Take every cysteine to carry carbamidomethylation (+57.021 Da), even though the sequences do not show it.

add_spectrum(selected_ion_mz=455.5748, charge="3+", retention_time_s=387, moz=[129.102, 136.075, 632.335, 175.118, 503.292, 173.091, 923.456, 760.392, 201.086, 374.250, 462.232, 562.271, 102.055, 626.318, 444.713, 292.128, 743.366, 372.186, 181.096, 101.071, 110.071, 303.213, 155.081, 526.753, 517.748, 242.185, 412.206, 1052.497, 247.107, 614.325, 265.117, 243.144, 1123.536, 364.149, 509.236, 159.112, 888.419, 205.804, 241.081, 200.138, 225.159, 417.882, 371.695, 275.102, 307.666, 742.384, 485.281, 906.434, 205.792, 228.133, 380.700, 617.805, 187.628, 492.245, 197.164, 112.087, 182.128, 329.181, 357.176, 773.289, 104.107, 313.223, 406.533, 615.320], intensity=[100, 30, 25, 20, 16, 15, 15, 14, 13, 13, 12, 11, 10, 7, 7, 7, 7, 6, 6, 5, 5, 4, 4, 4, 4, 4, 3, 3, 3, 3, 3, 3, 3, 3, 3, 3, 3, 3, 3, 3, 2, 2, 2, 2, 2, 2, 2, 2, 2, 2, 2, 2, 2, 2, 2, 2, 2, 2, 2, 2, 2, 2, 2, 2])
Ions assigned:
175.118 y1 +R
303.213 y2 +K
374.250 y3 +A
187.628 y3^2
503.292 y4 +E
632.335 y5 +E
760.392 y6 +Q
380.700 y6^2
923.456 y7 +Y
462.232 y7^2
1052.497 y8 +E
526.753 y8^2
1123.536 y9 +A
562.271 y9^2
626.318 y10^2 +K
417.882 y10^3
242.185 b2 +LK
313.223 b3 +A
485.281 y4-18
243.144 y4-18^2
614.325 y5-18
307.666 y5-18^2
742.384 y6-18
743.366 y6-17
371.695 y6-18^2
372.186 y6-17^2
906.434 y7-17
517.748 y8-18^2
617.805 y10-17^2
225.159 b2-17
173.091 AE-28 internal
200.138 KA internal
201.086 AE internal
292.128 YQ internal
329.181 KAE internal
364.149 AEY internal
492.245 KAEY internal
101.071 immonium Q
102.055 immonium E
112.087 immonium R-17
136.075 immonium Y
What it could be:
1. LKAEYQEEAKR [0.99]
PTMs: none; Mass error: -5.1 ppm; Explained intensity: 64%; Backbone bonds with an ion: 10 of 10; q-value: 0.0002; Source protein: Desmoplakin (Dsp, E9Q557); Protein positions: 1342-1352; Order not shown by the fragments: none

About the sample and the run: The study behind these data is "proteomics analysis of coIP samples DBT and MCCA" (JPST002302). Source organism: Mus musculus. Sample conditions: genotype: wild type; treatment: anti-MCCA antibody pull-down. Proteolysis was carried out with trypsin. Mass spectrometer Q Exactive, fragmentation HCD.